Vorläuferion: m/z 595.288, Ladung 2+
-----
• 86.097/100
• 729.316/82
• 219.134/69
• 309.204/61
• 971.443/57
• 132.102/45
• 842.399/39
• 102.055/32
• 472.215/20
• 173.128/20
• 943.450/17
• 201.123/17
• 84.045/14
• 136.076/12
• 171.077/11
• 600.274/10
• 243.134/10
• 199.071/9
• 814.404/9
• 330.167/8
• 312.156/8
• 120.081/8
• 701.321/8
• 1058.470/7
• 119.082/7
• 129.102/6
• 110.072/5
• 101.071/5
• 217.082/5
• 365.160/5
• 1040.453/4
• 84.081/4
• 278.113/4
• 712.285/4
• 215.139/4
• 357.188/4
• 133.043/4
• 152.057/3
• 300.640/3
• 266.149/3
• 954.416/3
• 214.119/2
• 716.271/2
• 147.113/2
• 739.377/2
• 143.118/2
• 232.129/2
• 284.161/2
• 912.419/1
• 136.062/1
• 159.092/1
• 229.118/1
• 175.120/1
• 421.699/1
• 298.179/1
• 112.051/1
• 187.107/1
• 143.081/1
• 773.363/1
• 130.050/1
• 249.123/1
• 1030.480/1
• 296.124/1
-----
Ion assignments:
| m/z | ion |
|---|---|
| 132.102 | y1 |
| 219.134 | y2 |
| 357.188 | b3 |
| 472.215 | b4 |
| 600.274 | b5 |
| 300.640 | b5 2+ |
| 729.316 | b6 |
| 365.160 | b6 2+ |
| 842.399 | b7 |
| 421.699 | b7 2+ |
| 971.443 | b8 |
| 1058.470 | b9 |
| 201.123 | y2-H2O |
| 330.167 | y3-H2O |
| 712.285 | b6-NH3 |
| 954.416 | b8-NH3 |
| 701.321 | a6 |
| 814.404 | a7 |
| 943.450 | a8 |
| 1030.480 | a9 |
| 199.071 | ES-H2O internal |
| 215.139 | EL-CO internal |
| 217.082 | ES internal |
| 243.134 | EL internal |
| 84.045 | Imm-E-H2O |
| 86.097 | Imm-L/I |
| 101.071 | Imm-Q |
| 102.055 | Imm-E |
Call: RAEDQELESL (very high)
Molecular formula: C48H80N14O21
Share of listed intensity explained: 76%
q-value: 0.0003
Source protein: Chromogranin-A (Chga, P26339)
Location: 434-443
Organism: Mus musculus
Precursor neutral mass: 1188.561 Da

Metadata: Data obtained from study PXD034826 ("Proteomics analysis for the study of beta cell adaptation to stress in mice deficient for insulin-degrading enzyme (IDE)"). Sampled organism(s): Mus musculus. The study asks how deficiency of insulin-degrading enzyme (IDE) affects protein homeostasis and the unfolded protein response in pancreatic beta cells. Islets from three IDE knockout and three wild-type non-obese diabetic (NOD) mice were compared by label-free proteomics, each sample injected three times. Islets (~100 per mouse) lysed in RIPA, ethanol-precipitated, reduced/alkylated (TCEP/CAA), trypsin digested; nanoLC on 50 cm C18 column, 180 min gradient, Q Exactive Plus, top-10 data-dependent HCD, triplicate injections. Sample conditions: strain: NOD; material: pancreatic islets. Cleaved with trypsin. The software merged each recognised isotope cluster into one peak at charge 1.